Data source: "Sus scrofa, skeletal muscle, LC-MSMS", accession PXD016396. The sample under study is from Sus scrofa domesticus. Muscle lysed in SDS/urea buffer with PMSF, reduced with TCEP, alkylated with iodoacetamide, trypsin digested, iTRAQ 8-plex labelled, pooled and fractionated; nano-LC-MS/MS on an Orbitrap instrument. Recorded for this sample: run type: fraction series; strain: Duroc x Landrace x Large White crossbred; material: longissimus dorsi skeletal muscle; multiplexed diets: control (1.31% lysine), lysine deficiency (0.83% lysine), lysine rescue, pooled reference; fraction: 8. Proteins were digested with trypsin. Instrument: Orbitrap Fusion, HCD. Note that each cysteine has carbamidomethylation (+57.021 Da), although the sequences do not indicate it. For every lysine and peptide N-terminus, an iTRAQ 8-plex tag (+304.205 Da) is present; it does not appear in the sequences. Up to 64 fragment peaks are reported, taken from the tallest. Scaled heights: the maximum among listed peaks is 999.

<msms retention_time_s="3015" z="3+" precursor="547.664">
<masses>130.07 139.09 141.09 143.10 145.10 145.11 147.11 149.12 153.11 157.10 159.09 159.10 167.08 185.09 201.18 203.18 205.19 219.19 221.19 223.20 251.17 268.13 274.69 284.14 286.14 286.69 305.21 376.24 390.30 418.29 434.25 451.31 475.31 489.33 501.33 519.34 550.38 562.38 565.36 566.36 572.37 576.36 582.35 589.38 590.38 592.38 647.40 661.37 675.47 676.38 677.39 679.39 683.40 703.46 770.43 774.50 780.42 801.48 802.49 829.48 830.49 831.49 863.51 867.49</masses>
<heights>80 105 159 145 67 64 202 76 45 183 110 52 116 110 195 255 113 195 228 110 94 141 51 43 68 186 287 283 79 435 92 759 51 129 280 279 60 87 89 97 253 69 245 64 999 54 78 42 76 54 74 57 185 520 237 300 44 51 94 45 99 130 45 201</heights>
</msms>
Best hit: ITALAPSTMK (65%); LTALAPSTMK (35%)
Leucine and isoleucine cannot be told apart here.
Precursor neutral mass: 1639.970 Da
Assigned peaks, assuming the first:
590.38 → b3
451.31 → y1
703.46 → b4
418.29 → b1
774.50 → b5
501.33 → b2-H2O
519.34 → b2
572.37 → b3-H2O
582.35 → y2
770.43 → y4
867.49 → y5
683.40 → y3
157.10 → int PS-CO
167.08 → int PS-H2O
185.09 → int PS
434.25 → y5 2+
562.38 → a3
390.30 → a1